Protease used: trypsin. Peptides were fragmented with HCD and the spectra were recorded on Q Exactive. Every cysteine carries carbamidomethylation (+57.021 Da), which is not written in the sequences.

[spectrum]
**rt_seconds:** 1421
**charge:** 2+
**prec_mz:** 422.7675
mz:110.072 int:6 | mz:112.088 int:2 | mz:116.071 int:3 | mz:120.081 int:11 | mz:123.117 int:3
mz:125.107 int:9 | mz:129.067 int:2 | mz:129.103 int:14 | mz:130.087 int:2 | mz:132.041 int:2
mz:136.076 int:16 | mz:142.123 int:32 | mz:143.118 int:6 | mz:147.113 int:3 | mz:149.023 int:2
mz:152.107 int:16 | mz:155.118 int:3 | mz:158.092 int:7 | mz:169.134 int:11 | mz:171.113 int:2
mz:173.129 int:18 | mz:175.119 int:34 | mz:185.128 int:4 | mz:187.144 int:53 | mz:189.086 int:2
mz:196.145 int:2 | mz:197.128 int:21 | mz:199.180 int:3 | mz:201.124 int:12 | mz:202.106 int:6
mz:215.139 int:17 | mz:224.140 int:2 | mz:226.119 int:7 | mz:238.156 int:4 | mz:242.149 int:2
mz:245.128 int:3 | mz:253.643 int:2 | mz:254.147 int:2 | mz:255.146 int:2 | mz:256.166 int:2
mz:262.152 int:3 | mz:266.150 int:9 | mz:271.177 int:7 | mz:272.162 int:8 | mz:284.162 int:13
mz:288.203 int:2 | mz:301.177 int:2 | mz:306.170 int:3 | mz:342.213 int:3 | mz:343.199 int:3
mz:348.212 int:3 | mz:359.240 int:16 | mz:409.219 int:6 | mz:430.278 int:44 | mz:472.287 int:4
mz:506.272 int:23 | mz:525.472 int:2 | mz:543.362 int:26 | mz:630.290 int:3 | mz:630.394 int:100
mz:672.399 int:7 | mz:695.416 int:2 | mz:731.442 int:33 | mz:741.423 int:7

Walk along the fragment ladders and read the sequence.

The precursor ion (m/z 422.7675, charge 2+) has a neutral mass of 843.520 Da.

The y-ion series, read from the C-terminus, with a start of 19.018 (water plus a proton):
y1 175.119: +156.101 = R
y2 288.203: +113.084 = L/I
y3 359.240: +71.037 = A
y4 430.278: +71.038 = A
y5 543.362: +113.084 = L/I
y6 630.394: +87.032 = S
y7 731.442: +101.048 = T
From the last y ion to the whole peptide (MH+): 113.09 = L/I

Record: peptide LTSLAALR, matched; mass 843.518 Da, calculated. The ladders do not distinguish L from I.

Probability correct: 99%
Peak identities: [(112.088, "imm R-NH3"), (158.092, "y1-NH3"), (173.129, "internal-SL-CO"), (175.119, "y1"), (185.128, "internal-LA"), (187.144, "a2"), (189.086, "internal-TS"), (197.128, "b2-H2O"), (201.124, "internal-SL"), (215.139, "b2"), (256.166, "internal-LAA"), (271.177, "y2-NH3"), (272.162, "internal-SLA"), (284.162, "b3-H2O"), (288.203, "y2"), (342.213, "y3-NH3"), (343.199, "internal-SLAA"), (359.240, "y3"), (430.278, "y4"), (543.362, "y5"), (630.394, "y6"), (731.442, "y7")]